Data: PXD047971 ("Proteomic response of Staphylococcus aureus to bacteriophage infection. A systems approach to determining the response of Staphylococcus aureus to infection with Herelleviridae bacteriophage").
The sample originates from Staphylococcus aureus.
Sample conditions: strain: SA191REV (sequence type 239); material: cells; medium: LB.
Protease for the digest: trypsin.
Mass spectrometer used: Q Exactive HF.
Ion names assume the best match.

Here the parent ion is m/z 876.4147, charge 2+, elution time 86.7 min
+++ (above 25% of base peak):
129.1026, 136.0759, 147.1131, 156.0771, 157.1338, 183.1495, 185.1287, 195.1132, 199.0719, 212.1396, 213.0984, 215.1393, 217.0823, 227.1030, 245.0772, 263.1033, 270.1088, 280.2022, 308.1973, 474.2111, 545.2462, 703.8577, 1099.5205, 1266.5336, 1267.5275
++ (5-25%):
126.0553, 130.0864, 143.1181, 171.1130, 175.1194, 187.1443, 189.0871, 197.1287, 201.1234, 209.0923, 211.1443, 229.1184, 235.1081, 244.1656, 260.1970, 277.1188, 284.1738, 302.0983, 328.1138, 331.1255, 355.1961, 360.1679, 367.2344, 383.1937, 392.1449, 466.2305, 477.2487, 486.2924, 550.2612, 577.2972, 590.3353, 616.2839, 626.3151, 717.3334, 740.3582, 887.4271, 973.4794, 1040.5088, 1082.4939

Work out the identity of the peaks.
1099.5205 = y11; 156.0771 = y1; 308.1973 = int PPI; 213.0984 = y2; 703.8577 = y14++; 199.0719 = b2-H2O; 217.0823 = b2; 270.1088 = int PGD; 545.2462 = y5; 474.2111 = y4; 360.1679 = y3; 616.2839 = y6; 717.3334 = y7; 550.2612 = y11++; 383.1937 = int IPGD; 328.1138 = b3-H2O; 1082.4939 = y11-NH3; 577.2972 = int PPIPGD; 189.0871 = a2

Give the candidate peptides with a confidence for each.
DTEPPIPGDLTAANFGH - 99%

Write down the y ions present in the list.
y1, y2, y3, y4, y5, y6, y7, y11 and y14.

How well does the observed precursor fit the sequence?
m/z (calc) = 876.4154; error = -0.8 ppm.

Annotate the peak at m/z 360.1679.
m/z 360.1679 is y3: the last 3 residues (FGH), charge 1+.